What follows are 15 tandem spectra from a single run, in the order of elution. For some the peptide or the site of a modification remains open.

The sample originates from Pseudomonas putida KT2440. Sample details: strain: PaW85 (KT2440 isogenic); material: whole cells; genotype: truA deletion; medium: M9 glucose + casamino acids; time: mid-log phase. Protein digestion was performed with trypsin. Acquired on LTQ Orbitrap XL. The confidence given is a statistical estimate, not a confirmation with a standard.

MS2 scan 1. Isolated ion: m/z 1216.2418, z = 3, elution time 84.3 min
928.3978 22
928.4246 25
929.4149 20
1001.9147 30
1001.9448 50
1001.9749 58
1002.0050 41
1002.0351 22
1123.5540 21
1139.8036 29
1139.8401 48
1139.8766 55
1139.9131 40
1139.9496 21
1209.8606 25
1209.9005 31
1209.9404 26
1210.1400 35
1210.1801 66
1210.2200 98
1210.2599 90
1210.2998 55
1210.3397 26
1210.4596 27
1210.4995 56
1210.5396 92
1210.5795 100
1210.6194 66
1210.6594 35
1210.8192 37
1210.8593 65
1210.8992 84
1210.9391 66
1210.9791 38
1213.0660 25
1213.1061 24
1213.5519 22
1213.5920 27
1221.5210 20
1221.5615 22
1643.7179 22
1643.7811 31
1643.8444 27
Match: LDGGKGHNGGGGVDFFKPHETTNAEGNASSPHNLAR isolated at M+1
Estimated confidence: uncertain, 55%
Lower-ranked matches: LDGGKGHN(deam)GGGGVDFFKPHETTNAEGNASSPHNLAR, outside chance, 5%
The extra dalton could be deamidation or an isotope peak.
Annotation for the first candidate: 1001.9749 = y19^2 | 1123.5540 = y11 | 1209.9005 = prec-H2O^3 | 1210.2200 = prec-NH3^3 | 1213.0660 = y22^2 | 1221.5615 = b14 | 1643.7811 = b17

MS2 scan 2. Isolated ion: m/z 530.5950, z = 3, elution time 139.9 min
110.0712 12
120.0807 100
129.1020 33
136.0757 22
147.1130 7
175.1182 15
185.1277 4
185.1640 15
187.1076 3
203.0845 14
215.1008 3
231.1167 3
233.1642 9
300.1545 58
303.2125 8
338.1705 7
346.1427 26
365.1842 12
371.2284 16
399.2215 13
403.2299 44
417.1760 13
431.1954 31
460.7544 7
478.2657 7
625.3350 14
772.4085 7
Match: QTKTNDEFFLSMK isolated at M+1
Estimated confidence: probable, 90%
Lower-ranked matches: none in contention
Bond coverage: 5 of 12
Source protein: Transcription termination factor Rho (rho, Q88CG7)
Annotation: 120.0807 = imm F | 129.1020 = y1-H2O | 147.1130 = y1 | 365.1842 = y3 | 478.2657 = y4 | 625.3350 = y5 | 772.4085 = y6

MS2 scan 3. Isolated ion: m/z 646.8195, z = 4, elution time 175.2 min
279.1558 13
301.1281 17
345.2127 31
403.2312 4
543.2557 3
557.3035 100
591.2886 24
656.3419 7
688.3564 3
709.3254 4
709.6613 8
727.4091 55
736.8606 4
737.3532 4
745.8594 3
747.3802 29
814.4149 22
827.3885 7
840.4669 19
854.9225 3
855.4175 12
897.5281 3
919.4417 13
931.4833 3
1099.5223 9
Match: HYEIIFLVHPDQ(deam)SEQVGGMVER
Estimated confidence: outside chance, 35%
Lower-ranked matches: HYEIIFLVHPDQSEQ(deam)VGGMVER, outside chance, 25%; HYEIIFLVHPDQSEQVGGMVER isolated at M+1, outside chance, 20%
Source protein: Small ribosomal subunit protein bS6 (rpsF, Q88DE8)
Annotation for the first candidate: 301.1281 = b2 | 403.2312 = y3 | 543.2557 = b4 | 591.2886 = y5 | 656.3419 = b5 | 747.3802 = y7 | 855.4175 = b14^2 | 919.4417 = b15^2

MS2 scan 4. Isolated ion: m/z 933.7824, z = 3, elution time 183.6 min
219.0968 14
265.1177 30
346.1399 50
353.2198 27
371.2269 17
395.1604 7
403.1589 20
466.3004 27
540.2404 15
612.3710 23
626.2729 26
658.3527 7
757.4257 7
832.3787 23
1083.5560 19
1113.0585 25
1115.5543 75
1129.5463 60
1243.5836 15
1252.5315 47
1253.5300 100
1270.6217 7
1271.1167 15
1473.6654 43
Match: EYAGFPVGGSFLVTENPTVAM(ox)QHMAK isolated at M+2
Estimated confidence: outside chance, 30%
Lower-ranked matches: EYAGFPVGGSFLVTENPTVAMQHM(ox)AK isolated at M+2, outside chance, 25%
The site of the modification is ambiguous.
Annotation for the first candidate: 265.1177 = a2 | 346.1399 = b3-H2O | 403.1589 = b4-H2O | 832.3787 = y7 | 1083.5560 = y21-CH4SO^2 | 1115.5543 = y21^2 | 1129.5463 = y10 | 1243.5836 = y11 | 1473.6654 = y13

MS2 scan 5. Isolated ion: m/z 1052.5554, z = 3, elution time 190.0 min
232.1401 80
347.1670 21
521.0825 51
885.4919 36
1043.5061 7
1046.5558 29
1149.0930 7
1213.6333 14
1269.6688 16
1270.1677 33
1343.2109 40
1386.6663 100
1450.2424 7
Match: EKNVFLQLNADKIAGKPENIVENMIN(deam)GR
Estimated confidence: uncertain, 60%
Lower-ranked matches: none in contention
Annotation: 232.1401 = y2 | 347.1670 = y3 | 885.4919 = b16^2 | 1046.5558 = prec-H2O^3 | 1149.0930 = y21^2 | 1269.6688 = y23^2 | 1270.1677 = y23^2 13C | 1343.2109 = y24^2 | 1386.6663 = y12

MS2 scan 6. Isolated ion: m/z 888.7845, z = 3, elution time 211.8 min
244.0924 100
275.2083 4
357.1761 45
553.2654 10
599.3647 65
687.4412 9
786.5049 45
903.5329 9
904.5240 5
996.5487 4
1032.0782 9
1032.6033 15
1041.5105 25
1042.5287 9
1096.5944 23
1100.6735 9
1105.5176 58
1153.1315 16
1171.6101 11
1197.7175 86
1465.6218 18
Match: ASYSMEFSKYAEAPSNIVEALVKK isolated at M+2
Estimated confidence: uncertain, 60%
Lower-ranked matches: none in contention
Annotation: 275.2083 = y2 | 599.3647 = y11^2 | 687.4412 = y6 | 786.5049 = y7 | 1100.6735 = y10 | 1197.7175 = y11 | 1465.6218 = b13

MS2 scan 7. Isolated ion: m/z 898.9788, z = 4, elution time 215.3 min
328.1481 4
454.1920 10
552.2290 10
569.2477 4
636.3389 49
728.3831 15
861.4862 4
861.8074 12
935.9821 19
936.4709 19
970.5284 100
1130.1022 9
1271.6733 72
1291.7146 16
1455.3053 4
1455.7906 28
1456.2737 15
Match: ELDNPIPTEPLLFIKPGSC(cam)VVPAEGGFKIPAER isolated at M+2
Estimated confidence: uncertain, 60%
Lower-ranked matches: none in contention
Annotation: 328.1481 = int(PTE) | 454.1920 = b4-H2O | 552.2290 = b5-NH3 | 569.2477 = b5 | 636.3389 = y12^2 | 861.4862 = y24^3 | 935.9821 = y18^2 | 970.5284 = y27^3 | 1130.1022 = y21^2 | 1271.6733 = y12 | 1291.7146 = y24^2 | 1455.3053 = y27^2

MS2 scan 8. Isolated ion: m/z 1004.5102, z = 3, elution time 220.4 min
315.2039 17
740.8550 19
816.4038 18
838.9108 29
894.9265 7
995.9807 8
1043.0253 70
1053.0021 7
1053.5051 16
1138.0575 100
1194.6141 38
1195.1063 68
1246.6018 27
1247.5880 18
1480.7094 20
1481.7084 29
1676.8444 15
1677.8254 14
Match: FFNTLLGLNWQPVPHPFADHAQFSAR isolated at M+1
Estimated confidence: probable, 90%
Lower-ranked matches: none in contention
Bond coverage: 8 of 25
Source protein: Tetraacyldisaccharide 4'-kinase (lpxK, Q88LM9)
Annotation: 740.8550 = y13^2 | 816.4038 = y7 | 838.9108 = y15^2 | 995.9807 = y17^2 | 1053.0021 = y18^2 | 1053.5051 = y18^2 13C | 1138.0575 = y20^2 | 1194.6141 = y21^2 | 1195.1063 = y21^2 13C | 1246.6018 = y11 | 1480.7094 = y13 | 1481.7084 = y13 13C | 1676.8444 = y15

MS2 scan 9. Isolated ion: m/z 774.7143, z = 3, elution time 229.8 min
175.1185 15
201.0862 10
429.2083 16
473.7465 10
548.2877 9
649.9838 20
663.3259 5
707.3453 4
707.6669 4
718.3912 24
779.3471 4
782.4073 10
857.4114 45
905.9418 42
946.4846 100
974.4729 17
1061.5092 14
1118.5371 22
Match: QVAGSPLELSGYGDPMGLMELR isolated at M+2
Estimated confidence: probable, 90%
Lower-ranked matches: none in contention
Bond coverage: 7 of 21
Source protein: Transcriptional regulator, GntR family (PP_2542, Q88JV5)
Annotation: 175.1185 = y1 | 473.7465 = y8^2 | 548.2877 = y4 | 718.3912 = y6 | 782.4073 = b8 | 946.4846 = y8 | 974.4729 = y18-NH3^2 | 1061.5092 = y9 | 1118.5371 = y10

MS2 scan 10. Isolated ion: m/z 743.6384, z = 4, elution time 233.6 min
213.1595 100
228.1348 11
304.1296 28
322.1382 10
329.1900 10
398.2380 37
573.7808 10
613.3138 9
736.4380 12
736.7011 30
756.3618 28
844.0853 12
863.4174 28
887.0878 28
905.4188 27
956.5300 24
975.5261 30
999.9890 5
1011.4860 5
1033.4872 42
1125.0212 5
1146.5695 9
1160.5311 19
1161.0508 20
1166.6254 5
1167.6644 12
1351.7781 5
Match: VLVAGPLAEVEKTNDTWIQEYFHGPR isolated at M+2
Estimated confidence: probable, 90%
Lower-ranked matches: none in contention
Bond coverage: 9 of 25
Source protein: ABC transporter, ATP-binding protein (PP_0141, Q88RI8)
Annotation: 213.1595 = b2 | 329.1900 = y3 | 573.7808 = y9^2 | 613.3138 = y5 | 844.0853 = y21^3 | 905.4188 = y7 | 1033.4872 = y8 | 1125.0212 = y18^2 | 1146.5695 = y9 | 1160.5311 = y19^2

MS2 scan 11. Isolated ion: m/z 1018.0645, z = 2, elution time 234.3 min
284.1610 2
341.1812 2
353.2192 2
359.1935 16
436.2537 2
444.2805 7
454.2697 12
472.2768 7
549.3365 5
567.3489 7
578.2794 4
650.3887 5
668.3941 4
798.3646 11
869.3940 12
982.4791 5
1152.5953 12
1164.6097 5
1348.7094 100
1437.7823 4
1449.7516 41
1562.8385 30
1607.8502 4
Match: TTVGILTPVGLLAGYSADASK isolated at M+1
Estimated confidence: probable, 90%
Lower-ranked matches: none in contention
Bond coverage: 9 of 20
Source protein: Methyl-accepting chemotaxis transducer (PP_3557, Q88H08)
Annotation: 284.1610 = b3-H2O | 341.1812 = b4-H2O | 359.1935 = b4 | 444.2805 = a5 | 454.2697 = b5-H2O | 472.2768 = b5 | 567.3489 = b6-H2O | 578.2794 = y6 | 668.3941 = b7-H2O | 798.3646 = y8 | 869.3940 = y9 | 982.4791 = y10 | 1152.5953 = y12 | 1348.7094 = y14 | 1449.7516 = y15 | 1562.8385 = y16

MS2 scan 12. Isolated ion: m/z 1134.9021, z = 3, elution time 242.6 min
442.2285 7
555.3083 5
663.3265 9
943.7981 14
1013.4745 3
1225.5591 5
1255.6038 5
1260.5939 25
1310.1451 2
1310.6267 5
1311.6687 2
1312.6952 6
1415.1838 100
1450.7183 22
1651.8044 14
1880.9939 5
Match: LTSSLAPLVAEAEATHGELFDRLTTDLGC(cam)SAR isolated at M+1
Estimated confidence: uncertain, 60%
Lower-ranked matches: none in contention
Annotation: 555.3083 = b6-H2O | 663.3265 = y6 | 1260.5939 = y23^2 | 1310.1451 = y24^2 | 1312.6952 = b25^2 | 1415.1838 = y26^2 | 1450.7183 = y27^2

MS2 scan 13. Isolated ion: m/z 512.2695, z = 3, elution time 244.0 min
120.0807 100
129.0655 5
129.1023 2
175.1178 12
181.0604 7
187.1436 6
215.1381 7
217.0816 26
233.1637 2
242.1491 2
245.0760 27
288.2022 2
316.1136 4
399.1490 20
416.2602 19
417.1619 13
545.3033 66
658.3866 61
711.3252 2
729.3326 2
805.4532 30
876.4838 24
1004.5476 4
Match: DEATIQAFLEQLR isolated at M+1
Estimated confidence: favoured, 70%
Lower-ranked matches: DEATIQAFIEQLR isolated at M+1, outside chance, 25%
The sequence fits with Ile and with Leu.
Annotation for the first candidate: 120.0807 = imm F | 175.1178 = y1 | 187.1436 = int(TI-CO) | 215.1381 = int(TI) | 217.0816 = a2 | 242.1491 = int(IQ) | 245.0760 = b2 | 288.2022 = y2 | 316.1136 = b3 | 399.1490 = b4-H2O | 416.2602 = y3 | 417.1619 = b4 | 545.3033 = y4 | 658.3866 = y5 | 711.3252 = b7-H2O | 729.3326 = b7 | 805.4532 = y6 | 876.4838 = y7 | 1004.5476 = y8

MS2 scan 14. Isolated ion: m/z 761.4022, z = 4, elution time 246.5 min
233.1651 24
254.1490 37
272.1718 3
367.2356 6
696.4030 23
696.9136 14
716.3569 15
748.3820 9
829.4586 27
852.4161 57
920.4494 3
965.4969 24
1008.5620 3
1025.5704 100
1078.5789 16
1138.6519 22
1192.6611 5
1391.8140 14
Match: LSTVLPSAQAYFNDVSGVLIIPMSQHPR isolated at M+2
Estimated confidence: outside chance, 25%
Lower-ranked matches: LSTVIPSAQAYFNDVSGVLIIPMSQHPR isolated at M+2, outside chance, 25%; LSTVLPSAQAYFN(deam)DVSGVLIIPMSQHPR isolated at M+1, outside chance, 5%
Annotation for the first candidate: 272.1718 = y2 | 852.4161 = y7 | 965.4969 = y8 | 1078.5789 = y9

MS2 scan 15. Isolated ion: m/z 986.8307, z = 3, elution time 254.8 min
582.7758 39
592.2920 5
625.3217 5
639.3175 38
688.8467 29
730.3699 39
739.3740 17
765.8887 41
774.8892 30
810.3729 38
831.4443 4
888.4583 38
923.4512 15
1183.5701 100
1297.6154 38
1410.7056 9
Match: C(pyrocam)RELVEHSIGLVTALNPYIGYENATR
Estimated confidence: outside chance, 35%
Lower-ranked matches: none in contention
Annotation: 582.7758 = b10^2 | 592.2920 = y10^2 | 639.3175 = b11^2 | 688.8467 = b12^2 | 730.3699 = b13-H2O^2 | 739.3740 = b13^2 | 765.8887 = b14-H2O^2 | 774.8892 = b14^2 | 810.3729 = y7 | 831.4443 = b15^2 | 888.4583 = b16^2 | 923.4512 = y8 | 1183.5701 = y10 | 1297.6154 = y11 | 1410.7056 = y12